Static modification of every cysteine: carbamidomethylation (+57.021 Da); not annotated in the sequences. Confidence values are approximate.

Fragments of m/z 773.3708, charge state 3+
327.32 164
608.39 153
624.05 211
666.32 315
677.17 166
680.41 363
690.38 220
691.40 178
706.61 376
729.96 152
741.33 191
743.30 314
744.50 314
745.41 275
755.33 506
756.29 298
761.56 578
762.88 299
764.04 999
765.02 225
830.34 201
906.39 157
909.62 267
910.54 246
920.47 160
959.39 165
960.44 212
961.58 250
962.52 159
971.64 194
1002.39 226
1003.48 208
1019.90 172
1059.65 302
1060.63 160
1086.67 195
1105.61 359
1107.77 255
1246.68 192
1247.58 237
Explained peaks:
y8: 743.30
y9: 830.34
y10: 959.39
b6: 608.39
b7: 755.33
b12: 1246.68
b12 2+: 624.05
b13 2+: 680.41
b14 2+: 744.50
b18 2+: 909.62
b20 2+: 1002.39
b22 2+: 1086.67
b7 isotope: 756.29
Candidate: LGINPIM[Oxidation]M[Oxidation]SAGELESGNAGEPAK
Certainty: good
Modified residues: oxidation on M7 and oxidation on M8
Calculated monoisotopic mass: 2317.0930 Da
Matched intensity: 32%
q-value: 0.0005
Neutral mass: 2317.091 Da

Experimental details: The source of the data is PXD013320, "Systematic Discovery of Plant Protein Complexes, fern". The origin of the sample is Ceratopteris richardii. Conditions of this sample: run type: fraction series; material: frond extract; extract: native extract, size exclusion chromatography. Protein digestion was performed with trypsin. MS/MS acquired on Orbitrap Fusion. Expect fragment mass errors of up to 0.5 m/z.